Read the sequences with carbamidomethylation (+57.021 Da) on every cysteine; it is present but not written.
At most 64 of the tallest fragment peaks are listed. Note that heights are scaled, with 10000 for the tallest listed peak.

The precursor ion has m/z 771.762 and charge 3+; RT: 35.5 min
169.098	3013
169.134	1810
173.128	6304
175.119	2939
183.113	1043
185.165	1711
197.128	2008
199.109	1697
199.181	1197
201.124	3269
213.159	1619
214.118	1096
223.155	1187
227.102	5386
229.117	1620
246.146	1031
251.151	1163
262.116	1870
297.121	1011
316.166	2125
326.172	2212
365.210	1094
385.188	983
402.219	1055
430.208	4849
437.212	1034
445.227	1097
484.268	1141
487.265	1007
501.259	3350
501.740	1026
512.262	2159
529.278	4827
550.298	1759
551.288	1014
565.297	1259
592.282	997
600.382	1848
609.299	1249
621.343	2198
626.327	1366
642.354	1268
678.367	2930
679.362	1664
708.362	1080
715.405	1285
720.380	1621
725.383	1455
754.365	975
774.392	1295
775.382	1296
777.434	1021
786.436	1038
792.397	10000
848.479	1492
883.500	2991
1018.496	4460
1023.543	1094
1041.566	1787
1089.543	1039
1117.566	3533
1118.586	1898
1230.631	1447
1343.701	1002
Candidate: HIADLAGNPEVILPVPAFNVIN, probability 99%
PTMs: none; Theoretical neutral mass: 2312.2529 Da; Intensity explained: 40%; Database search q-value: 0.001; Termini: one end was not made by the enzyme; Residues the ladder does not order: H1-I2, A3-D4, L13-V20, I21-N22
Peak identities: 246.146 [y2], 251.151 [b2], 437.212 [b4], 550.298 [b5], 621.343 [b6], 678.367 [b7], 792.397 [b8], 445.227 [b9 2+], 1018.496 [b10], 1117.566 [b11], 1230.631 [b12], 229.117 [y2-NH3], 774.392 [b8-H2O], 775.382 [b8-NH3], 223.155 [a2], 316.166 [PAF internal], 326.172 [PEV internal], 430.208 [PAFN internal], 529.278 [PAFNV internal], 626.327 [PVPAFN internal]

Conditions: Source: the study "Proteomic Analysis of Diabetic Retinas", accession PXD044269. The biological source of the sample is Mus musculus. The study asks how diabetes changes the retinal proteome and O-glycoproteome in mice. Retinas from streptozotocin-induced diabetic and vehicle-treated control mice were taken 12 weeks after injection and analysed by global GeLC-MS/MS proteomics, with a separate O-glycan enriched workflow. Experimental condition: strain: C57BL/6J; material: retina; extract: global proteome (no glycan enrichment). Digested with trypsin. Spectra from LTQ Orbitrap Velos, fragmentation method HCD.